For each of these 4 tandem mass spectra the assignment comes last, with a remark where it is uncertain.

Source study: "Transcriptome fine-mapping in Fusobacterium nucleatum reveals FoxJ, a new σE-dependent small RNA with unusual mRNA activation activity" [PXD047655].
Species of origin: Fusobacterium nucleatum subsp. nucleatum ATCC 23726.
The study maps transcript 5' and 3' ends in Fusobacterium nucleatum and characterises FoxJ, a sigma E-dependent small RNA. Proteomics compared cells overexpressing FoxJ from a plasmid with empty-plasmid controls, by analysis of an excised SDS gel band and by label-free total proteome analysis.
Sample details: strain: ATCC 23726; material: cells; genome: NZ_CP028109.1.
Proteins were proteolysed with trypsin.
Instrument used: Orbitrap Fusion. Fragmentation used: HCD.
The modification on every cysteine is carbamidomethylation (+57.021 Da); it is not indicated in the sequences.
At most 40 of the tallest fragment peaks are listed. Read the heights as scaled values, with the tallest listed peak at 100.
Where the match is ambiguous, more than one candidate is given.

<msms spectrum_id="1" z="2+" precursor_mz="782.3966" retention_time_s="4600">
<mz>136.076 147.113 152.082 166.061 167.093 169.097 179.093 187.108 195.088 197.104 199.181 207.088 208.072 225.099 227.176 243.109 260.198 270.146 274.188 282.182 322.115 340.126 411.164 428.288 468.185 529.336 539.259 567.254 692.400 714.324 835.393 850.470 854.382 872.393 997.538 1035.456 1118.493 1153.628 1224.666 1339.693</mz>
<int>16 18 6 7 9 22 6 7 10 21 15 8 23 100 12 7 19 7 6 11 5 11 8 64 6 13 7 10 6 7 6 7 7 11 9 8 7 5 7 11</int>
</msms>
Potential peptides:
#1 SHN[Deamidated]AGVFSAYTPAIK 99%
PTMs: deamidation on N3 | Intensity explained: 79% | Taxon: Fusobacterium nucleatum
Marked peaks:
- imm(Y), 136.076
- y1, 147.113
- internal PA, 169.097
- a2, 197.104
- b2-H2O, 207.088
- b2, 225.099
- y2, 260.198
- internal TPA, 270.146
- internal PAI, 282.182
- b3-H2O, 322.115
- b3, 340.126
- b4, 411.164
- y4, 428.288
- b5, 468.185
- y5, 529.336
- a6, 539.259
- b6, 567.254
- y6, 692.400
- b7, 714.324
- y8, 850.470
- b9-H2O, 854.382
- b9, 872.393
- y9, 997.538
- b10, 1035.456
- b11-H2O, 1118.493
- y11, 1153.628
- y12, 1224.666
- y13, 1339.693

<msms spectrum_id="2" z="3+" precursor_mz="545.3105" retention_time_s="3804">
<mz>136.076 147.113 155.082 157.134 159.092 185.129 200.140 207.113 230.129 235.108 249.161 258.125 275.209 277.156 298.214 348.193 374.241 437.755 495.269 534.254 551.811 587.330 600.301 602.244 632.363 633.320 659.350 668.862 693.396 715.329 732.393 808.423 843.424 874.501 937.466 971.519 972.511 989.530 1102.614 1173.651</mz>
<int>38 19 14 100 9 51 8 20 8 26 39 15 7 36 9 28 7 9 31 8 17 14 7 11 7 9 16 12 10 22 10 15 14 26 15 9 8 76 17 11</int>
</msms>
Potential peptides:
#1 ALLYAIN[Deamidated]GGKDELKK 50%
#2 ALLYAIN[Deamidated]GGKDEIKK 50%
Leucine and isoleucine cannot be told apart here.
Marked peaks (best match):
- imm(Y), 136.076
- y1, 147.113
- a2, 157.134
- b2, 185.129
- internal YA-CO, 207.113
- internal YA, 235.108
- internal LY-CO, 249.161
- y2, 275.209
- internal LY, 277.156
- b3, 298.214
- internal LYA, 348.193
- y8(2+), 437.755
- y9(2+), 495.269
- y10(2+), 551.811
- y11(2+), 587.330
- y5, 632.363
- y12(2+), 668.862
- y8, 874.501
- y9-H2O, 971.519
- y9-NH3, 972.511
- y9, 989.530
- y10, 1102.614
- y11, 1173.651

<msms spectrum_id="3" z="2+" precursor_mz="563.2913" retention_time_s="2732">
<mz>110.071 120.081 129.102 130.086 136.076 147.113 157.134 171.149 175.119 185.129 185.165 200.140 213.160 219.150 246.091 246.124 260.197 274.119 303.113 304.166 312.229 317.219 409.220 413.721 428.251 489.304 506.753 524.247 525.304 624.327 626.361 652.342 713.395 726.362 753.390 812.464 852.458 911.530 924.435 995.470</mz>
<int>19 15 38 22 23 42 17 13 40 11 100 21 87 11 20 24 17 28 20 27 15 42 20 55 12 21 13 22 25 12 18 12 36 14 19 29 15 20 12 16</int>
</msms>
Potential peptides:
#1 SWVTKN[Deamidated]AYR 99%
PTMs: deamidation on N6 | Intensity explained: 20% | Taxon: Fusobacterium nucleatum
Marked peaks:
- imm(Y), 136.076
- y1, 175.119
- a2, 246.124
- b2, 274.119
- y3, 409.220
- y4, 524.247
- y5, 652.342
- y6, 753.390
- y7, 852.458

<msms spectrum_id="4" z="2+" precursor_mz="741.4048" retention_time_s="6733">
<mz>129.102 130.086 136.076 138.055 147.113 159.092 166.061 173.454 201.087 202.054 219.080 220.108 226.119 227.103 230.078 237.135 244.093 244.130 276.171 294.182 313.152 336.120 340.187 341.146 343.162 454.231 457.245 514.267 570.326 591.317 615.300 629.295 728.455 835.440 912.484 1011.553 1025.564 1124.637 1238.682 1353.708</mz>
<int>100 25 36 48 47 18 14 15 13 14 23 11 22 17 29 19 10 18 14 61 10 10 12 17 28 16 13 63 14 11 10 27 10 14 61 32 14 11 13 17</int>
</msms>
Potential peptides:
#1 KN[Deamidated]NLVGLLDGYFK 99%
PTMs: deamidation on N2 | Intensity explained: 74% | Taxon: Fusobacterium nucleatum
Marked peaks:
- y1-H2O, 129.102
- y1-NH3, 130.086
- imm(Y), 136.076
- y1, 147.113
- b2-H2O, 226.119
- b2-NH3, 227.103
- internal N[Deamidated]N, 230.078
- b2, 244.130
- y2-H2O, 276.171
- y2, 294.182
- internal DGY, 336.120
- b3-NH3, 341.146
- internal N[Deamidated]NL, 343.162
- b4-NH3, 454.231
- y3, 457.245
- y4, 514.267
- b5, 570.326
- y5, 629.295
- y8, 912.484
- y9, 1011.553
- b10, 1025.564
- y10, 1124.637
- y11, 1238.682
- y12, 1353.708